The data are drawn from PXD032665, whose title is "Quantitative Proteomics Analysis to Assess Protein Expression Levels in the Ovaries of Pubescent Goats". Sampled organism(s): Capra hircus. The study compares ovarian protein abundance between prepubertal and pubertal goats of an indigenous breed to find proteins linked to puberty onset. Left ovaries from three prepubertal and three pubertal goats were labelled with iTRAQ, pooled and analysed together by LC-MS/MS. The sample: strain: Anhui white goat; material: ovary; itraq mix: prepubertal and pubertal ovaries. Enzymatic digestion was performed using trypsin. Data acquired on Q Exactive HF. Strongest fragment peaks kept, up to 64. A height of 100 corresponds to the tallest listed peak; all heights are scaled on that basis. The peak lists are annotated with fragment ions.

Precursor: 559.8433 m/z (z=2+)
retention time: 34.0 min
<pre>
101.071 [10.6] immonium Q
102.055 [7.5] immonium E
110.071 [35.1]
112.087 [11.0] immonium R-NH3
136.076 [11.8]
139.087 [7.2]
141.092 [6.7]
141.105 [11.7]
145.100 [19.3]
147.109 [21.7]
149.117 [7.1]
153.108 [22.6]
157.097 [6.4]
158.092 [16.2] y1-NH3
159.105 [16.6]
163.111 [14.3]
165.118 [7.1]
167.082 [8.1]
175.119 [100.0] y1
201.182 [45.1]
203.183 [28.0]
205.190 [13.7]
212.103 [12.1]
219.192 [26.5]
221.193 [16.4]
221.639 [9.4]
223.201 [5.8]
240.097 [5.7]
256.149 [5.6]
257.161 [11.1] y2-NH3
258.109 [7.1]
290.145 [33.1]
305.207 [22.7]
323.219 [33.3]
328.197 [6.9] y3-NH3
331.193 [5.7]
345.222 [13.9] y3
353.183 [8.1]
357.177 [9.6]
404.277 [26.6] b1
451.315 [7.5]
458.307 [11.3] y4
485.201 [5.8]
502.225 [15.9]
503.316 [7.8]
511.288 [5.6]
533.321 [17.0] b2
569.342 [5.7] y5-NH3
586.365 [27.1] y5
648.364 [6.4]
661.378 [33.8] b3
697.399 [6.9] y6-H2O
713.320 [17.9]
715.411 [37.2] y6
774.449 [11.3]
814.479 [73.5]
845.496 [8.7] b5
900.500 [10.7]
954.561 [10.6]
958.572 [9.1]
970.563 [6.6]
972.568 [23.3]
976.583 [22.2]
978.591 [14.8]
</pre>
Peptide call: [iTRAQ8plex]-VEQLAVR [99%]
Mods: an iTRAQ 8-plex tag on the N-terminus
Mass error: -3.7 ppm
Cleavages seen: 6 of 6
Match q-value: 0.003
Observed mass: 1117.672 Da